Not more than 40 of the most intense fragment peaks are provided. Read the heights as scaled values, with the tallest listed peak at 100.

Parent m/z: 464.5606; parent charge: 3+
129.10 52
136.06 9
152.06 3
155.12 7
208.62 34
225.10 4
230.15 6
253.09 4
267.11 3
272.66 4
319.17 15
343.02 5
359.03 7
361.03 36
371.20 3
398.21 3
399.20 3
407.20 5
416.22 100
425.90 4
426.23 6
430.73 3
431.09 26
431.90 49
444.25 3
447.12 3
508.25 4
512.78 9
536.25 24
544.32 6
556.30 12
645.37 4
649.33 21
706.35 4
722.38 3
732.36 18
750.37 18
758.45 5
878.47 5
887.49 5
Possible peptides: {"S[+79.9663]LSHELTKPSGR": "95%"}
Molecular formula: C55H95N18O22P | Monoisotopic mass: 1390.6606 Da | Share of listed intensity explained: 64% | Backbone bonds with an ion: 8 of 11
Identified fragments: 208.62 -> y4++ | 225.10 -> int(SH) | 230.15 -> int(TK) | 253.09 -> b4++ | 267.11 -> int(HE) | 272.66 -> y5++ | 319.17 -> y3 | 371.20 -> y10+++ | 398.21 -> y4-H2O | 399.20 -> y4-NH3 | 407.20 -> b4-H3PO4 | 416.22 -> y4 | 431.90 -> p-H3PO4+++ | 444.25 -> y8++ | 512.78 -> y9++ | 536.25 -> b5-H3PO4 | 544.32 -> y5 | 556.30 -> y10++ | 645.37 -> y6 | 649.33 -> b6-H3PO4 | 750.37 -> b7-H3PO4 | 758.45 -> y7 | 878.47 -> b8-H3PO4 | 887.49 -> y8

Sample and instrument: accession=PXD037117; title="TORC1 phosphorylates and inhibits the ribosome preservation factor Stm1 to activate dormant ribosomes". Species in the dataset: Saccharomyces cerevisiae and Homo sapiens. Sample conditions: extract: phosphopeptides (Fe(III)-IMAC enrichment). Acquired on Orbitrap Fusion Lumos.